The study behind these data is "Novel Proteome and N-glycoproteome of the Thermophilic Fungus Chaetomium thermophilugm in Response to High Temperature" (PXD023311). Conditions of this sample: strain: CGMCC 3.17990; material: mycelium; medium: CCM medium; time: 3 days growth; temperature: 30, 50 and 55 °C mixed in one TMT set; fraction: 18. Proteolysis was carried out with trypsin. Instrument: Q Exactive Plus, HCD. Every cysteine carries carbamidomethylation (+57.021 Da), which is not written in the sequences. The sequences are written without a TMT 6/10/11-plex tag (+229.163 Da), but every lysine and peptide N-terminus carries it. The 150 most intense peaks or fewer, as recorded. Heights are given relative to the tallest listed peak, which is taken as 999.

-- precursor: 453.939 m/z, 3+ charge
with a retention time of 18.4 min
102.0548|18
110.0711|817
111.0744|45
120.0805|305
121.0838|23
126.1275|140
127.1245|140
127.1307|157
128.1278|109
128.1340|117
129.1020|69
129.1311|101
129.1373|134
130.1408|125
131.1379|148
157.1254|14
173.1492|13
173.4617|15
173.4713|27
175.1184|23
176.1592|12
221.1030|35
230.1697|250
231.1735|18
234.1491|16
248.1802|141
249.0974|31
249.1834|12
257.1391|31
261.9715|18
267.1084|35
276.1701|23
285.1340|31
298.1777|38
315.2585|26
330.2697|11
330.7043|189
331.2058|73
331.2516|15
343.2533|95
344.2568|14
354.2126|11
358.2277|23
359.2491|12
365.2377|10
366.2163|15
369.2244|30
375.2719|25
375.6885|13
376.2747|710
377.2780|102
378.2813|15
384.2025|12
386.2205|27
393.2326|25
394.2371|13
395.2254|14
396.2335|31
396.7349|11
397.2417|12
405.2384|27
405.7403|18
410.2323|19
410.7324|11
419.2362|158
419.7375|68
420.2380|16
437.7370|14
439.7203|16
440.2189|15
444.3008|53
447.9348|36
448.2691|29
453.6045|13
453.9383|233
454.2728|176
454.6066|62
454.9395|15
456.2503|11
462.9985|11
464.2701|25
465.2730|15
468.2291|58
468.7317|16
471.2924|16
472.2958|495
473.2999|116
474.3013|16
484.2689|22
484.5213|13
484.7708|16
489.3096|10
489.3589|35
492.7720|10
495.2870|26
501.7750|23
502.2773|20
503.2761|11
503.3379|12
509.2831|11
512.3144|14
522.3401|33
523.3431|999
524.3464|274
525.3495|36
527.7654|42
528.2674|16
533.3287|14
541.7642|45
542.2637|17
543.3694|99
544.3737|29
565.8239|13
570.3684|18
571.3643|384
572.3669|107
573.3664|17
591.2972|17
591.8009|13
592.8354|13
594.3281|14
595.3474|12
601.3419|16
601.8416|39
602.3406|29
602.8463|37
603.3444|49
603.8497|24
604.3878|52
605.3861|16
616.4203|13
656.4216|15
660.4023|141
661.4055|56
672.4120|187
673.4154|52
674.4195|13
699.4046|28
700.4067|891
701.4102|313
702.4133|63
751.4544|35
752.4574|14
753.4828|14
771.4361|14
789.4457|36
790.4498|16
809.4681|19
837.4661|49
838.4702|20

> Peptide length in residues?
7 residues in total.

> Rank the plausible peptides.
LEVEHFK, very high

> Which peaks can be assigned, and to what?
102.0548 (immonium E), 110.0711 (immonium H), 111.0744 (immonium H M+1), 120.0805 (immonium F), 121.0838 (immonium F M+1), 126.1275 (reporter ion), 127.1245 (reporter ion), 127.1307 (reporter ion), 128.1278 (reporter ion), 128.1340 (reporter ion), 129.1311 (reporter ion), 129.1373 (reporter ion), 130.1408 (reporter ion), 131.1379 (reporter ion), 230.1697 (cleaved tag), 231.1735 (cleaved tag M+1), 249.0974 (EH-18 internal), 257.1391 (HF-28 internal), 267.1084 (EH internal), 285.1340 (HF internal), 315.2585 (a1), 330.7043 (y3^2+), 331.2058 (y3^2+ M+1), 343.2533 (b1), 344.2568 (b1 M+1), 359.2491 (y1-17), 376.2747 (y1), 377.2780 (y1 M+1), 378.2813 (y1 M+2), 386.2205 (y4-18^2+), 395.2254 (y4^2+), 410.2323 (b5-18^2+), 410.7324 (b5-18^2+ M+1), 419.2362 (b5^2+), 419.7375 (b5^2+ M+1), 420.2380 (b5^2+ M+2), 444.3008 (a2), 447.9348 (precursor-18^3+), 448.2691 (precursor-18^3+ M+1), 453.9383 (precursor^3+), 454.2728 (precursor^3+ M+1), 454.6066 (precursor^3+ M+2), 454.9395 (precursor^3+ M+3), 472.2958 (b2), 473.2999 (b2 M+1), 474.3013 (b2 M+2), 492.7720 (b6^2+), 509.2831 (y6^2+), 523.3431 (y2), 524.3464 (y2 M+1), 525.3495 (y2 M+2), 543.3694 (a3), 544.3737 (a3 M+1), 571.3643 (b3), 572.3669 (b3 M+1), 573.3664 (b3 M+2), 660.4023 (y3), 661.4055 (y3 M+1), 672.4120 (a4), 673.4154 (a4 M+1), 674.4195 (a4 M+2), 700.4067 (b4), 701.4102 (b4 M+1), 702.4133 (b4 M+2), 771.4361 (y4-18), 789.4457 (y4), 790.4498 (y4 M+1), 809.4681 (a5), 837.4661 (b5), 838.4702 (b5 M+1)

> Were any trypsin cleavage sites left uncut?
Missed sites: 0.

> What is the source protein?
COP9 signalosome complex subunit 5 (CTHT_0026970, G0S6V1, Chaetomium thermophilum), residues 3259 to 3265.